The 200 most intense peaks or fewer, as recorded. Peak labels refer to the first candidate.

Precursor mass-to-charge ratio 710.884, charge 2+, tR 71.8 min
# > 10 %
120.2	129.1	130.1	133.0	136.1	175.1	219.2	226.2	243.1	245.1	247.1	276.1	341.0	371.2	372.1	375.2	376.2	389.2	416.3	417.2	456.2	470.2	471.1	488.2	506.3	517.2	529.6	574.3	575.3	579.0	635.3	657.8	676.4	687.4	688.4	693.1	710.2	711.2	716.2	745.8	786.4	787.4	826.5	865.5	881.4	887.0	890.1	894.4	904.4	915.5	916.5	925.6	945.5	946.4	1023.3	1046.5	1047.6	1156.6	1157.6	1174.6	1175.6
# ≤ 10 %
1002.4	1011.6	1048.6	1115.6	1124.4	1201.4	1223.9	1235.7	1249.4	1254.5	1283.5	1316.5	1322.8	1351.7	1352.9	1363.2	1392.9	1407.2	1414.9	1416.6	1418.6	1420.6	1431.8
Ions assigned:
120.2: imm. F
175.1: y1
219.2: a2
247.1: b2
375.2: b3
376.2: b3 M+1
416.3: y3
488.2: b4-18
506.3: b4
517.2: y4
574.3: y5
575.3: y5 M+1
635.3: b5
687.4: y6
688.4: y6 M+1
786.4: y7
787.4: y7 M+1
904.4: b8
915.5: y8
916.5: y8 M+1
1046.5: y9
1047.6: y9 M+1
1174.6: y10
Ranking: {"VFQMEVLGTLQR": "99%"}
Modifications: none
Share of listed intensity explained: 55%
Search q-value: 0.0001
Measured neutral mass: 1419.753 Da
Stretches of unproven order: V1-F2, L10-Q11

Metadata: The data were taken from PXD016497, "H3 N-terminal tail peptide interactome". The origin of the sample is Xenopus laevis. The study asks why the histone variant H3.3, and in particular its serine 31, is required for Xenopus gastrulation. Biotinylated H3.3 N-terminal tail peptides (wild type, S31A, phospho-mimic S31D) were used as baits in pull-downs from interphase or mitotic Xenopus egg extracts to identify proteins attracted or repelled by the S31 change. The sample: material: egg extract; extract: biotinylated H3.3 N-terminal tail peptide pull-down, streptavidin beads. Proteolysis was carried out with trypsin. MS instrument: Orbitrap Fusion | fragmentation: HCD. Fragment tolerance: 0.5 m/z.